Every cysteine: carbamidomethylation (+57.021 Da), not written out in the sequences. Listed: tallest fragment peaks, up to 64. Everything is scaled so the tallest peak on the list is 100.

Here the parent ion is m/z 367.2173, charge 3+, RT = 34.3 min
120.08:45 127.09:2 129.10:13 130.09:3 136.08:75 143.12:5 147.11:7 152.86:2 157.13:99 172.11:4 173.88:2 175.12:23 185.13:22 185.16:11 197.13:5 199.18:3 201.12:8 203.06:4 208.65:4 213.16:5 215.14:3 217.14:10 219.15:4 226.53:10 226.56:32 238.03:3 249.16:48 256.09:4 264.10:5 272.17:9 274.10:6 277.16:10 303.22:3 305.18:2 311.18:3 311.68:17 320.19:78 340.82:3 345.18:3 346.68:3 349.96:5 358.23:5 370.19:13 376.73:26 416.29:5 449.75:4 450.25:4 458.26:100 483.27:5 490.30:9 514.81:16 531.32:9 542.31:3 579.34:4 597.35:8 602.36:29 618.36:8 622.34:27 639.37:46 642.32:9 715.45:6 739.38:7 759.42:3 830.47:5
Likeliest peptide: ALYLPNRPR
Confidence: 99%
Other contenders: none in contention
Molecular formula: C50H82N16O12
Monoisotopic mass: 1098.6298 Da
Error: +0.2 ppm
Share of listed intensity explained: 63%
Cleavages seen: 7 of 8
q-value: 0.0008
Species: Fervidobacterium changbaicum
Peptide ends: one end was not made by the enzyme
Residues whose order the peaks leave open: N6-R7
Assigned peaks:
- 136.08: imm. Y
- 157.13: a2
- 175.12: y1
- 185.13: b2
- 249.16: internal-LY-CO
- 272.17: y2
- 277.16: internal-LY
- 311.68: y5-NH3++
- 320.19: y5++
- 376.73: y6++
- 449.75: y7-NH3++
- 458.26: y7++
- 514.81: y8++
- 542.31: y4
- 622.34: y5-NH3
- 639.37: y5

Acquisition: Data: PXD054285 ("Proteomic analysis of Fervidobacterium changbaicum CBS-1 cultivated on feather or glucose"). The analysed material came from Fervidobacterium changbaicum. Conditions of this sample: strain: CBS-1; genome: CP026721. The proteins were cleaved with trypsin. The instrument was Orbitrap Exploris 480.